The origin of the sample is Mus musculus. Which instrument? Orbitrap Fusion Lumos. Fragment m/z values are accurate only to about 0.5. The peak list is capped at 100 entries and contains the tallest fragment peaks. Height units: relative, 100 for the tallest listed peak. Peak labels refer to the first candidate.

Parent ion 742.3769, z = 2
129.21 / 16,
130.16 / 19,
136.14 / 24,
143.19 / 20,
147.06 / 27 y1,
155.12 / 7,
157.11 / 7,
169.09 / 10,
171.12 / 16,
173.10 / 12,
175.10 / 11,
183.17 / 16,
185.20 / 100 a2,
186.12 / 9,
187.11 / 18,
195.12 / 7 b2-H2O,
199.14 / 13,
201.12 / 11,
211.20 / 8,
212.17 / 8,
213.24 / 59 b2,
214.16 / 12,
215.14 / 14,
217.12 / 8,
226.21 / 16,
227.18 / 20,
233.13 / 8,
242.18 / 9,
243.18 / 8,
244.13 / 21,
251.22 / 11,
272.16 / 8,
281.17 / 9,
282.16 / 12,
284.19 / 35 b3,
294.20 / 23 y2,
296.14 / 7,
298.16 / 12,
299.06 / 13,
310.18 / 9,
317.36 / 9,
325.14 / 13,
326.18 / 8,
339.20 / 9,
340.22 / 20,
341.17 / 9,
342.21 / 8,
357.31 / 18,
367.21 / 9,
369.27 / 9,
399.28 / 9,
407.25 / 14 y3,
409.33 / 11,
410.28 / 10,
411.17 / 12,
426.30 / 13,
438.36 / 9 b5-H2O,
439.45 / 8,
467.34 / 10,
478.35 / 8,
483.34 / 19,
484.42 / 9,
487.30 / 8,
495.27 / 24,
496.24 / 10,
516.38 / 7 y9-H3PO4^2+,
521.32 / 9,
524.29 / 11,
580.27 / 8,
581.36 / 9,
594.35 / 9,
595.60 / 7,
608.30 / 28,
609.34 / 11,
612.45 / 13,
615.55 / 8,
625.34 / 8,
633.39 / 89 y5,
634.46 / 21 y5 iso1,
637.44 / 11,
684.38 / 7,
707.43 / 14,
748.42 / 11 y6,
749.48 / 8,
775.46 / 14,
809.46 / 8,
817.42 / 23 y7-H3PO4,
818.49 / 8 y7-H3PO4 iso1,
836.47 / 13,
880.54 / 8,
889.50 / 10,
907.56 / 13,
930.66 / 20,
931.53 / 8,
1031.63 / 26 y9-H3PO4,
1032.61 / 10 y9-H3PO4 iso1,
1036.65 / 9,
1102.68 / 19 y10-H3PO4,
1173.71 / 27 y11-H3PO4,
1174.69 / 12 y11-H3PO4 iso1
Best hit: IVAATLS[+79.9663]DPELFK
Match probability: 90%
Other possibilities: IVAAT[+79.9663]LSDPELFK (5%)
Calculated monoisotopic mass: 1482.7371 Da | Precursor neutral mass: 1482.739 Da